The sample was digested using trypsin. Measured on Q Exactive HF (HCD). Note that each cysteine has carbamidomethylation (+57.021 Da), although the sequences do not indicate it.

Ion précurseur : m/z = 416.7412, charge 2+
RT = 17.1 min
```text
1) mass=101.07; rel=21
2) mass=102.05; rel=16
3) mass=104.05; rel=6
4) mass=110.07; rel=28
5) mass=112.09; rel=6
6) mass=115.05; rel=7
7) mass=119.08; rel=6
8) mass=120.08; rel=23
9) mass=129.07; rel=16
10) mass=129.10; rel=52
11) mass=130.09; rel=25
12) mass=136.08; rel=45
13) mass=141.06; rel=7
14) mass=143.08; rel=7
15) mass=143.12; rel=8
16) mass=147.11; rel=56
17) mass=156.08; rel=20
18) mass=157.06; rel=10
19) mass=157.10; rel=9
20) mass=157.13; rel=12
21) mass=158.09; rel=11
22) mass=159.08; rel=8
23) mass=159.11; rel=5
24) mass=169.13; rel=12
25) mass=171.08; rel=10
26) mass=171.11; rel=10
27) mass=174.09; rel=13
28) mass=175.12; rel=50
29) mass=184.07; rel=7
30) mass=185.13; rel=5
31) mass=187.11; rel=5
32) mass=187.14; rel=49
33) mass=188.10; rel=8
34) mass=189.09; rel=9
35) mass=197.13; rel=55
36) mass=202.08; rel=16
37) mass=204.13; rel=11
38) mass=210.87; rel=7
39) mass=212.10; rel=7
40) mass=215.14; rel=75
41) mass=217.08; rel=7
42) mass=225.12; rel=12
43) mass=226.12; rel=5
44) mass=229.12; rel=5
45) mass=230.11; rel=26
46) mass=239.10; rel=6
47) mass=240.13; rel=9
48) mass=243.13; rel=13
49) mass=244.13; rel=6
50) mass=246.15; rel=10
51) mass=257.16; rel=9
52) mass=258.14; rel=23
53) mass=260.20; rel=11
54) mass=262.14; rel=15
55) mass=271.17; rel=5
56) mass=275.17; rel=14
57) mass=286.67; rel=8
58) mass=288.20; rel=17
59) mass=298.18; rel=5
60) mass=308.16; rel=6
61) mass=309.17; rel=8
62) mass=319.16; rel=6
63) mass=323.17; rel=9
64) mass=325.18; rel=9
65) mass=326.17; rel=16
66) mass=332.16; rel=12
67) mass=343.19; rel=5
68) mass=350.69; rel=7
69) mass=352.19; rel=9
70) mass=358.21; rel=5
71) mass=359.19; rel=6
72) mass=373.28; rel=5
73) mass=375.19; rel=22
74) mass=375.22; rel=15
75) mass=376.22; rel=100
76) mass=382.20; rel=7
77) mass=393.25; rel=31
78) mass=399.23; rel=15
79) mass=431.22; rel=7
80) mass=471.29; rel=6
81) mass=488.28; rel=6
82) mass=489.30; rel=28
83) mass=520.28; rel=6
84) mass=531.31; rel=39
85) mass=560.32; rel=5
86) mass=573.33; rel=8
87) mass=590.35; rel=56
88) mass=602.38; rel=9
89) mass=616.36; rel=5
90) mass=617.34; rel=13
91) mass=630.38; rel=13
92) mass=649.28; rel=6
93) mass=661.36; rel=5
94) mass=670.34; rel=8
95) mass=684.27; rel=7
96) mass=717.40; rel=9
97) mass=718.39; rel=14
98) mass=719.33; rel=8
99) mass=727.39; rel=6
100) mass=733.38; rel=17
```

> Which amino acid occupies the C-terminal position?
Lysine, written K.

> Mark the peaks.
147.11 is y1 +K, 275.17 is y2 +Q, 376.22 is y3 +T, 489.30 is y4 +I, 590.35 is y5 +T, 243.13 is b2 +EL, 129.10 is y1-H2O, 130.09 is y1-NH3, 257.16 is y2-H2O, 258.14 is y2-NH3, 358.21 is y3-H2O, 359.19 is y3-NH3, 471.29 is y4-H2O, 573.33 is y5-NH3, 286.67 is y5-H2O++, 225.12 is b2-H2O, 326.17 is b3-H2O, 102.05 is a1, 215.14 is a2, 325.18 is internal ITQ-H2O, 343.19 is internal ITQ, 101.07 is Imm-Q

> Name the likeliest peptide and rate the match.
ELTITQK
Confidence: very high

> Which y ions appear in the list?
y1, y2, y3, y4 and y5.

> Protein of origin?
Aminopeptidase (LOC116307796, A0A6P8J852, Actinia tenebrosa), residues 516 to 522.

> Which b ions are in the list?
b2.

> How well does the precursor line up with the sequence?
With a calculated m/z of 416.7424, the error comes to -2.8 ppm.